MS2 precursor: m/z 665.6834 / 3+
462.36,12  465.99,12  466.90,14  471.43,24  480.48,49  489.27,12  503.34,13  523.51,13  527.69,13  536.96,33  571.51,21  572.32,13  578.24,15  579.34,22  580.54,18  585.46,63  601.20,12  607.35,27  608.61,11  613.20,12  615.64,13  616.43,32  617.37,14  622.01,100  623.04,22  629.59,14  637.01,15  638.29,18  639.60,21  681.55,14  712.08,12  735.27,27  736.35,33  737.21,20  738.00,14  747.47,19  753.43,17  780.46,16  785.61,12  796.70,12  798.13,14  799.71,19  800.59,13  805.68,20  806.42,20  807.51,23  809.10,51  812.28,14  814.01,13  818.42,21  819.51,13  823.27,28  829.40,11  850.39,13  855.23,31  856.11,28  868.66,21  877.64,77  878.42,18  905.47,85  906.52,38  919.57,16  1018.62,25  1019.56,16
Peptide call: QLHGTTN(deam)SHLSAMIIGVSK
Estimated confidence: strong, 95%
Molecular formula: C85H143N25O28S
Mass error: +1.4 ppm
Intensity explained: 48%
From protein: 50S ribosomal protein L6 (rpl6, Q601J9)
Species: Mesomycoplasma hyopneumoniae
Observed mass: 1994.028 Da
Residues whose order the peaks leave open: Q1-L2, I15-K19
What each peak is: 489.27: b9++ | 503.34: y5 | 536.96: b10-H2O++ or b5 | 578.24: y11++ | 585.46: y17+++ | 616.43: y6 | 617.37: y6 M+1 | 622.01: y12++ | 638.29: b6 | 735.27: b7-H2O | 747.47: y7 | 753.43: b7 | 780.46: y15++ | 809.10: y16++ | 818.42: y8 | 819.51: y8 M+1 | 877.64: y17++ | 905.47: y9 | 906.52: y9 M+1 | 1018.62: y10 | 1019.56: y10 M+1

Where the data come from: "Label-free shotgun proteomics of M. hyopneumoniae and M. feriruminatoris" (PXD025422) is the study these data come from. Species listed for the study: Mesomycoplasma hyopneumoniae 232 and Mycoplasma feriruminatoris. Washed cell pellets lysed in urea or SDS (FASP) buffer, reduced, alkylated, digested with Lys-C then trypsin, C18 desalted; nanoLC C18 120 min gradient on LTQ-Orbitrap Velos Pro, positive DDA top-20 CID. The sample: strain: 232; material: cells; medium: Hayflick medium without glucose with 0.5% sodium pyruvate; time: 48 h growth. The sample was digested using trypsin. Data were collected with CID fragmentation on LTQ Orbitrap Velos. Fragments were measured at unit resolution, so match them within 0.5 m/z.